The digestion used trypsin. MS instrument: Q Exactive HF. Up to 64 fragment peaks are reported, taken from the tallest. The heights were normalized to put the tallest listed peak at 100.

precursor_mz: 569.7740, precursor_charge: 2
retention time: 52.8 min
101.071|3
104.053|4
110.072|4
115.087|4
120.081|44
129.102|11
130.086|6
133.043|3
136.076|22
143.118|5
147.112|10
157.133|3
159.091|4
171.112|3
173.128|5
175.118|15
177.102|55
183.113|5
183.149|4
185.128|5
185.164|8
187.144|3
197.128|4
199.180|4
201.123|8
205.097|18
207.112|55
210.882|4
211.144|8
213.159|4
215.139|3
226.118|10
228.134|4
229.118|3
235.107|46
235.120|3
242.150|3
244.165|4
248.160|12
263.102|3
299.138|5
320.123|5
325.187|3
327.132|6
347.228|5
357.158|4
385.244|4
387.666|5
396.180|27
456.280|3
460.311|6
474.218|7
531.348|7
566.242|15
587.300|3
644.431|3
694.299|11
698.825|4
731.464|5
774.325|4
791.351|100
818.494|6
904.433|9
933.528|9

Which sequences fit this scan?
SFIPQMMER 99%

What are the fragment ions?
175.12 y1 +R | 566.24 y4 +MME | 694.30 y5 +Q | 791.35 y6 +P | 396.18 y6++ | 904.43 y7 +I | 235.11 b2 +SF | 774.33 y6-NH3 | 387.67 y6-NH3++ | 207.11 a2 | 183.15 internal-IP-CO | 211.14 internal-IP | 226.12 internal-PQ | 357.16 internal-PQM | 101.07 imm(Q) | 104.05 imm(M) | 120.08 imm(F)
Likely interfering peptide: GFDSSLALVTK (2+), giving 147.11 y1 | 205.10 b2 | 248.16 y2 | 320.12 b3 | 347.23 y3 | 460.31 y4 | 531.35 y5 | 644.43 y6 | 731.46 y7 | 818.49 y8 | 933.53 y9